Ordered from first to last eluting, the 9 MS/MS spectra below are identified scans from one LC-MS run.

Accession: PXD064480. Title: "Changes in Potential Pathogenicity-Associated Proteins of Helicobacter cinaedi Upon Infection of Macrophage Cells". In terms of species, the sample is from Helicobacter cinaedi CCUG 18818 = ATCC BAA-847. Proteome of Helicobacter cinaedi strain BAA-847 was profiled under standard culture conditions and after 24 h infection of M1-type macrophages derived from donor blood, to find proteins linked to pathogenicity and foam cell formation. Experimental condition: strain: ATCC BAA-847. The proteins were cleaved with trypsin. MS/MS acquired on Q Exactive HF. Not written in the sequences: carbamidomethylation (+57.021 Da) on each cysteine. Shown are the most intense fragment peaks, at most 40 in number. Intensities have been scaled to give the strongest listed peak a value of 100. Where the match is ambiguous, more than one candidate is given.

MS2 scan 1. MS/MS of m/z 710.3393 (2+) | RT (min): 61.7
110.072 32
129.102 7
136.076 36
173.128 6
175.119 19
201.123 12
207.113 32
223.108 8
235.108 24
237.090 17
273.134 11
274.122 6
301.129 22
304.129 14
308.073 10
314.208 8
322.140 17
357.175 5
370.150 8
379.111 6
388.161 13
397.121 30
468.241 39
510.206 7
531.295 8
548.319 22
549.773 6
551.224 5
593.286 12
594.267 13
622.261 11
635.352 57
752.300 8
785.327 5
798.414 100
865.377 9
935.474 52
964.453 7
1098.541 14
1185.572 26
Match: AYSYHYSPYLR 0.99
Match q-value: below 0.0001
Stretches of unproven order: A1-Y2, P8-L10
Annotation: [(175.119, "y1"), (548.319, "y4"), (635.352, "y5"), (798.414, "y6"), (935.474, "y7"), (468.241, "y7^2"), (1098.541, "y8"), (549.773, "y8^2"), (1185.572, "y9"), (593.286, "y9^2"), (235.108, "b2"), (322.140, "b3"), (622.261, "b5"), (785.327, "b6"), (531.295, "y4-17"), (304.129, "b3-18"), (207.113, "a2"), (594.267, "a5"), (273.134, "int YH-28"), (301.129, "int YH"), (370.150, "int SYH-18"), (388.161, "int SYH"), (551.224, "int YSYH"), (110.072, "immonium H"), (136.076, "immonium Y")]

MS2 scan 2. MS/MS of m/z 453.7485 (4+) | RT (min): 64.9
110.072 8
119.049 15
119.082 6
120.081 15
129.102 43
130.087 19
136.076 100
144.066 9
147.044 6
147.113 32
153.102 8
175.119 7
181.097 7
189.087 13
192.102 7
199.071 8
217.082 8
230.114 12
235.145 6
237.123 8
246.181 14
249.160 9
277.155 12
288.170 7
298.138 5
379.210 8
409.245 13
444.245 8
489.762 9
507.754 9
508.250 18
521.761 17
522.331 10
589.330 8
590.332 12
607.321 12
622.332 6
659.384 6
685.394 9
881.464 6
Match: YTQIKEHNLYLYVK 0.90
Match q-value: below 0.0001
Stretches of unproven order: Y1-N8
Annotation: [(147.113, "y1"), (246.181, "y2"), (409.245, "y3"), (522.331, "y4"), (685.394, "y5"), (507.754, "b8^2"), (129.102, "y1-18"), (130.087, "y1-17"), (237.123, "a2"), (230.114, "int TQ"), (249.160, "int LY-28"), (277.155, "int LY"), (110.072, "immonium H"), (136.076, "immonium Y")]

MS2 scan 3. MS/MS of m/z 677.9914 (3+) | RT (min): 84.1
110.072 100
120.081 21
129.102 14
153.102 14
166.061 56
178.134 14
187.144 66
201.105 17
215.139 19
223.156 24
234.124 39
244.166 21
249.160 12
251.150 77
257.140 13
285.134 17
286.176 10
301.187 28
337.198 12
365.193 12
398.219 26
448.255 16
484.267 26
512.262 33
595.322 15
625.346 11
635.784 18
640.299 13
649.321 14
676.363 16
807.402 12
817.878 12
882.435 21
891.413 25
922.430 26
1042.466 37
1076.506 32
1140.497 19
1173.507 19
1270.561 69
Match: IHFVGAHPMCGTEFFGPK 0.99
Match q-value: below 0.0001
Stretches of unproven order: V4-A6, G11-E13, P17-K18
Annotation: [(244.166, "y2"), (301.187, "y3"), (448.255, "y4"), (595.322, "y5"), (882.435, "y8"), (1042.466, "y9"), (1173.507, "y10"), (1270.561, "y11"), (635.784, "y11^2"), (817.878, "y15^2"), (891.413, "y16^2"), (640.299, "y17^3"), (251.150, "b2"), (398.219, "b3"), (625.346, "b6"), (129.102, "y1-18"), (807.402, "y7-18"), (223.156, "a2"), (257.140, "int HF-28"), (285.134, "int HF"), (365.193, "int VGAH"), (110.072, "immonium H"), (120.081, "immonium F")]

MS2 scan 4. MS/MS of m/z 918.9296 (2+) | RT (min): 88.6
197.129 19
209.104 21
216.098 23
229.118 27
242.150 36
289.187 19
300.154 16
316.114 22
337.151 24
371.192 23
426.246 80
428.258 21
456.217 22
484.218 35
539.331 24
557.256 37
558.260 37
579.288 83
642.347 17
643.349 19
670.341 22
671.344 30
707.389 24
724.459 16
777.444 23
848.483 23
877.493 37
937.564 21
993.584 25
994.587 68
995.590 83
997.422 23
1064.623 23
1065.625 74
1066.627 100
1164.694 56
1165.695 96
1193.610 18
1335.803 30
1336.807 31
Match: [Gln->pyro-Glu]-QPAGFCGCVGLKPSYGR 0.90
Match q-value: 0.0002
Stretches of unproven order: Q1-G4, G7-V9, G10-L11, P13-R17
Annotation: [(579.288, "y5"), (707.389, "y6"), (877.493, "y8"), (1193.610, "y11"), (337.151, "b4"), (484.218, "b5")]

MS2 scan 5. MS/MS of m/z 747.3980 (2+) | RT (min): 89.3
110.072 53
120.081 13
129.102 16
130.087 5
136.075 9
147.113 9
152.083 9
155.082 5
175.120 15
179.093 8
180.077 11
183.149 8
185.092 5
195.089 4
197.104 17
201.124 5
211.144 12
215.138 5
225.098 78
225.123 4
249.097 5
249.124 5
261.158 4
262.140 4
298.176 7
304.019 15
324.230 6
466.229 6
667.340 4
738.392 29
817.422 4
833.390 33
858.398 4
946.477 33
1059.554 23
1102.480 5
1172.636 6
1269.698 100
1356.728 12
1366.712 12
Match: HSPIILGSWVGGDR 0.99
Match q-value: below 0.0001
Stretches of unproven order: G7-D13
Annotation: [(175.120, "y1"), (833.390, "y8"), (946.477, "y9"), (1059.554, "y10"), (1172.636, "y11"), (1269.698, "y12"), (1356.728, "y13"), (225.098, "b2"), (197.104, "a2"), (738.392, "parent-18^2"), (183.149, "int PI-28"), (185.092, "int SP"), (211.144, "int PI"), (298.176, "int SPI"), (324.230, "int PII"), (110.072, "immonium H")]

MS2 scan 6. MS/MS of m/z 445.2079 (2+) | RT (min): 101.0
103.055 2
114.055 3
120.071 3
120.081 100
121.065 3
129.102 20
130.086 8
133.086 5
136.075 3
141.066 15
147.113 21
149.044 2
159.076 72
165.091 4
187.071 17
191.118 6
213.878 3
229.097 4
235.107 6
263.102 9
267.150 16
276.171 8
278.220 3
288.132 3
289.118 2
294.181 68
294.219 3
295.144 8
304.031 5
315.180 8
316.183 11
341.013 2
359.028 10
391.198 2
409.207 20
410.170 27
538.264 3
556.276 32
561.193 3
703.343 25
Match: DAFFDFK 0.99
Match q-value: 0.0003
Stretches of unproven order: D1-A2
Annotation: [(147.113, "y1"), (294.181, "y2"), (409.207, "y3"), (556.276, "y4"), (703.343, "y5"), (187.071, "b2"), (129.102, "y1-18"), (130.086, "y1-17"), (276.171, "y2-18"), (391.198, "y3-18"), (538.264, "y4-18"), (159.076, "a2"), (235.107, "int FD-28"), (263.102, "int FD"), (267.150, "int FF-28"), (295.144, "int FF"), (410.170, "int FFD"), (120.081, "immonium F")]

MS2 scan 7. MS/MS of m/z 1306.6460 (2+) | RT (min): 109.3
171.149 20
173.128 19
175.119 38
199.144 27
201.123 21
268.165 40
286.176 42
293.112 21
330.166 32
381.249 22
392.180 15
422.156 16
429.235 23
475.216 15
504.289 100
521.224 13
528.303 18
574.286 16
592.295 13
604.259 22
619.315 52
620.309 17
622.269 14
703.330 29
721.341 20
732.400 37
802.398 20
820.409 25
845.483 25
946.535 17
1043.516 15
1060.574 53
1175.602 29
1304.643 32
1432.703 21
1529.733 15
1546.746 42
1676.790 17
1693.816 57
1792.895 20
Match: VVSIEYEVFNQEDNTLLDSNKR 0.99
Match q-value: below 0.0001
Stretches of unproven order: I4-E5, Y6-E7, S19-K21
Annotation: [(175.119, "y1"), (504.289, "y4"), (619.315, "y5"), (732.400, "y6"), (845.483, "y7"), (946.535, "y8"), (1060.574, "y9"), (1175.602, "y10"), (1304.643, "y11"), (1432.703, "y12"), (1546.746, "y13"), (1693.816, "y14"), (1792.895, "y15"), (199.144, "b2"), (286.176, "b3"), (528.303, "b5"), (820.409, "b7"), (1676.790, "y14-17"), (268.165, "b3-18"), (381.249, "b4-18"), (802.398, "b7-18"), (171.149, "a2"), (173.128, "int SI-28"), (201.123, "int SI"), (293.112, "int EY"), (330.166, "int SIE"), (392.180, "int YEV"), (422.156, "int EYE"), (429.235, "int VSIE"), (521.224, "int EYEV")]

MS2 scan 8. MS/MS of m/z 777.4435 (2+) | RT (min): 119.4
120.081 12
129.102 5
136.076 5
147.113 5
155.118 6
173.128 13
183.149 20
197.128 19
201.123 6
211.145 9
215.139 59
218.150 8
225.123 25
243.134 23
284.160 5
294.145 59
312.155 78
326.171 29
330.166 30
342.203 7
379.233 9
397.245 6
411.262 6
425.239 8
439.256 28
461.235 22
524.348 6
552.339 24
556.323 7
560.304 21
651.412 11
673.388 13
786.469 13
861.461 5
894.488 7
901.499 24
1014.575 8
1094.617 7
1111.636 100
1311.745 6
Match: EISIPIDLLVNEAK 0.99
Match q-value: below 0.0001
Stretches of unproven order: E1-I2, N11-E12
Annotation: [(147.113, "y1"), (218.150, "y2"), (461.235, "y4"), (560.304, "y5"), (673.388, "y6"), (786.469, "y7"), (901.499, "y8"), (1014.575, "y9"), (1111.636, "y10"), (556.323, "y10^2"), (1311.745, "y12"), (243.134, "b2"), (330.166, "b3"), (129.102, "y1-18"), (201.123, "y2-17"), (1094.617, "y10-17"), (225.123, "b2-18"), (312.155, "b3-18"), (425.239, "b4-18"), (215.139, "a2"), (183.149, "int IP-28"), (211.145, "int IP"), (326.171, "int PID"), (342.203, "int IDL"), (411.262, "int ISIP"), (439.256, "int IPID"), (552.339, "int PIDLL"), (651.412, "int PIDLLV")]

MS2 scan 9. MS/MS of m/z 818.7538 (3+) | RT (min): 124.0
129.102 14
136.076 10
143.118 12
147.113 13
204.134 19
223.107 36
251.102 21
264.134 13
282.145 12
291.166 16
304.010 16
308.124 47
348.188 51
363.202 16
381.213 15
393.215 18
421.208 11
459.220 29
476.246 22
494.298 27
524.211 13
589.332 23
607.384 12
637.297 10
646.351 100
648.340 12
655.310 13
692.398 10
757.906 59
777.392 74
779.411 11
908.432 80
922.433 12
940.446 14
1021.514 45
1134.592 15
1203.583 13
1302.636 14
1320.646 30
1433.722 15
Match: SYGISFSPTPPSVILMMGLQGSGK 0.99
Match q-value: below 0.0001
Stretches of unproven order: S1-Y2, S5-F6, S7-T9, P10-V13
Annotation: [(147.113, "y1"), (204.134, "y2"), (291.166, "y3"), (348.188, "y4"), (476.246, "y5"), (589.332, "y6"), (646.351, "y7"), (777.392, "y8"), (908.432, "y9"), (1021.514, "y10"), (1134.592, "y11"), (757.906, "y15^2"), (251.102, "b2"), (308.124, "b3"), (421.208, "b4"), (655.310, "b6"), (940.446, "b9"), (1320.646, "b13"), (1433.722, "b14"), (129.102, "y1-18"), (459.220, "y5-17"), (637.297, "b6-18"), (922.433, "b9-18"), (1302.636, "b13-18"), (223.107, "a2"), (393.215, "a4"), (264.134, "int PPS-18"), (282.145, "int PPS"), (381.213, "int PPSV"), (494.298, "int PPSVI"), (607.384, "int PPSVIL"), (136.076, "immonium Y")]